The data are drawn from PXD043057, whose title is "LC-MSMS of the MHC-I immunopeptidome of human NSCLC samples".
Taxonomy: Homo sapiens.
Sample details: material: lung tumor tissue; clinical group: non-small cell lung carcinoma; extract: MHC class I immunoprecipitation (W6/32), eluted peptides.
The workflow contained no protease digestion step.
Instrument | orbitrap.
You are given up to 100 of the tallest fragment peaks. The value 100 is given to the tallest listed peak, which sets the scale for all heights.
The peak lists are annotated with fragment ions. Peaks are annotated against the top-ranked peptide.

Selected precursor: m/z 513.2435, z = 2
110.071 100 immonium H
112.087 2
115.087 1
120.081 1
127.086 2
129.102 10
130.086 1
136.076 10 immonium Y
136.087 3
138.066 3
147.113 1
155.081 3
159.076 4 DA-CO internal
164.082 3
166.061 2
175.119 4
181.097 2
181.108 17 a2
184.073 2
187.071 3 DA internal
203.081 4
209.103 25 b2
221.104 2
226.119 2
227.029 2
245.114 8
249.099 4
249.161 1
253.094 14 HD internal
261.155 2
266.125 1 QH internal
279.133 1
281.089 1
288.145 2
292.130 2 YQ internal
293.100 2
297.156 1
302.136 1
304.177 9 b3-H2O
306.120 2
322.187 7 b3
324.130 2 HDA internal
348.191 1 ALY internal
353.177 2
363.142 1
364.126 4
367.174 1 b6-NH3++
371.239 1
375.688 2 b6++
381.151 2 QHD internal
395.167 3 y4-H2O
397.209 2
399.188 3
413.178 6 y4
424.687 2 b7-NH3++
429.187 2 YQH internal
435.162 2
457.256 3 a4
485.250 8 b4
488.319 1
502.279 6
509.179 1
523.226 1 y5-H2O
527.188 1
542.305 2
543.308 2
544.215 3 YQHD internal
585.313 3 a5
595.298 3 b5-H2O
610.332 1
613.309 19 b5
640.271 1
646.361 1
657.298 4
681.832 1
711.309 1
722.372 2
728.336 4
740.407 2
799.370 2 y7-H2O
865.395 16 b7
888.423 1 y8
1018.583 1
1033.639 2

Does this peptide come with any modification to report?
No reportable modification.

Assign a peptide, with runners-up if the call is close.
HALYQHDAA (confidence 0.99)